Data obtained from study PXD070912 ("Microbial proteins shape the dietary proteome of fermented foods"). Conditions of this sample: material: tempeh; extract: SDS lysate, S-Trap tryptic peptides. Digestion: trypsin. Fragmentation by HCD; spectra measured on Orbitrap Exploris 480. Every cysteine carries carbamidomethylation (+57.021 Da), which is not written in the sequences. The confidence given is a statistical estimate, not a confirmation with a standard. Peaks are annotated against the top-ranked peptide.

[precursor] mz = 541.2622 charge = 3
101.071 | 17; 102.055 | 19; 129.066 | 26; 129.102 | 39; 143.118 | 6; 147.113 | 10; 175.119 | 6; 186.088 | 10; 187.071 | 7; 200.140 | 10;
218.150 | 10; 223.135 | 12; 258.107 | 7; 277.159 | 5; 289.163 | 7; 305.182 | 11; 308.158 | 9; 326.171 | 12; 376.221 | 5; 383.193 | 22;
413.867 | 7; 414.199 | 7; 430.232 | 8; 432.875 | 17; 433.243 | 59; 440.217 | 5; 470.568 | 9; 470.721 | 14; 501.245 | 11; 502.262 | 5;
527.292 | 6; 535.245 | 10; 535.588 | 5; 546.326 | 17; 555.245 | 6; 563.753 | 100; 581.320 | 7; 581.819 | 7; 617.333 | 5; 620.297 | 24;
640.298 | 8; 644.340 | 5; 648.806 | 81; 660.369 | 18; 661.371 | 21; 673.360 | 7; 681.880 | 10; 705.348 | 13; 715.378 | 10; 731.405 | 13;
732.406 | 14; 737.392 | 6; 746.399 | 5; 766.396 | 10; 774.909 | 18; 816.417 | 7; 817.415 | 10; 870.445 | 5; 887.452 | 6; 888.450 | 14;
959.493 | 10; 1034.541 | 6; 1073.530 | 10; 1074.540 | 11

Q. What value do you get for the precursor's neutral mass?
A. Evaluating 3 × (m/z − 1.00728) gives 1620.765 Da.

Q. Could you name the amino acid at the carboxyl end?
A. Arginine (R).

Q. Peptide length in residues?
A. A total of 14 residues.

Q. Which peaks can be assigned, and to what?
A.
imm(Q)	101.071
imm(E)	102.055
y1	175.119
y3++	223.135
b3-H2O	308.158
b3	326.171
b4	383.193
y11+++	432.875
y12+++	470.568
y7++	470.721
y8++	535.245
parent-NH3+++	535.588
y9-NH3++	555.245
y9++	563.753
y10++	620.297
y11-NH3++	640.298
y11++	648.806
y12++	705.348

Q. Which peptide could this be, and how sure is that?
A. (pyro)-QTLGLGEHDQDNRR
Assignment confidence: near certain, 99%
Looks chimeric with: AGESIKETAANIGASAK/3 at m/z 539.95, with b2 129.066, y1 147.113, y2 218.150, b3 258.107, y3 305.182, y4 376.221, y5 433.243, y6 546.326, y7 660.369, y8 731.405, b9 887.452